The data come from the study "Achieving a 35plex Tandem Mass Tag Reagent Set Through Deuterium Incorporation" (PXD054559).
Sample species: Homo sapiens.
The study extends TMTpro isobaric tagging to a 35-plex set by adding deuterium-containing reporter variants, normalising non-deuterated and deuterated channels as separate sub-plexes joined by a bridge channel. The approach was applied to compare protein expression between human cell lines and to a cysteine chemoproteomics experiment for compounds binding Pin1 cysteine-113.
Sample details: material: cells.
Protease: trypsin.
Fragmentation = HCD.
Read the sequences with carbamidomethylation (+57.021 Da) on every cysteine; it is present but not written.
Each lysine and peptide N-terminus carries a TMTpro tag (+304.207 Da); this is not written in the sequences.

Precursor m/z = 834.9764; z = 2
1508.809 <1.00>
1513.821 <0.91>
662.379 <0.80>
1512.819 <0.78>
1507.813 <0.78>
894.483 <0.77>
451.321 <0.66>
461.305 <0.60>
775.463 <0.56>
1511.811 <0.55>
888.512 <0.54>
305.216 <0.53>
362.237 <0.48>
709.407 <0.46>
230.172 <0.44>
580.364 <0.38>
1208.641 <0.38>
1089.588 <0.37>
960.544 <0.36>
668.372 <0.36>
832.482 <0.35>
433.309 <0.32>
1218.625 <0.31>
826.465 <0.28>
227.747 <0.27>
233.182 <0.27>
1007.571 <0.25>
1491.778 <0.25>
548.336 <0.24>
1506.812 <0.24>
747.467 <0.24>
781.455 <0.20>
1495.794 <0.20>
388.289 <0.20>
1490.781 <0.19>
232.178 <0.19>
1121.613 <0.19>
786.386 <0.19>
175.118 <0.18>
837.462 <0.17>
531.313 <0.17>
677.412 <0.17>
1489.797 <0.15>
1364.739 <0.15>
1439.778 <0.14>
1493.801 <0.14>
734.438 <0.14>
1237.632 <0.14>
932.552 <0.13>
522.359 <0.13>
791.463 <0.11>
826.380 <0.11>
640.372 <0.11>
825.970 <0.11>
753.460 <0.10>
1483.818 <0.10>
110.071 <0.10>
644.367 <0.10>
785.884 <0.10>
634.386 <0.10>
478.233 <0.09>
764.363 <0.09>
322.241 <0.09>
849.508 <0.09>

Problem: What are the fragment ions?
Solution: 451.321 (y1), 580.364 (y2), 709.407 (y3), 837.462 (y4), 894.483 (y5), 1007.571 (y6), 1121.613 (y7), 1208.641 (y8), 362.237 (b1), 461.305 (b2), 548.336 (b3), 662.379 (b4), 775.463 (b5), 832.482 (b6), 960.544 (b7), 1089.588 (b8), 1218.625 (b9), 644.367 (b4-H2O), 433.309 (a2), 634.386 (a4), 747.467 (a5), 932.552 (a7), 825.970 (prec-H2O++), 826.465 (prec-NH3++), 305.216 (whole tag)

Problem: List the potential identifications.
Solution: GVSNLGQEEK (very strong, 99%)

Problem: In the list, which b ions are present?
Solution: b1, b2, b3, b4, b5, b6, b7, b8 and b9.

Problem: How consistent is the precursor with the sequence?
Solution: The error is +2.6 ppm relative to the theoretical m/z of 834.9742.

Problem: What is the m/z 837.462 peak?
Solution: For m/z 837.462, the assignment is y4: the last 4 residues (QEEK), charge 1+.

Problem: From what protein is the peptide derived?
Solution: Nuclear pore complex protein Nup153 (NUP153, P49790), residues 1001 to 1010.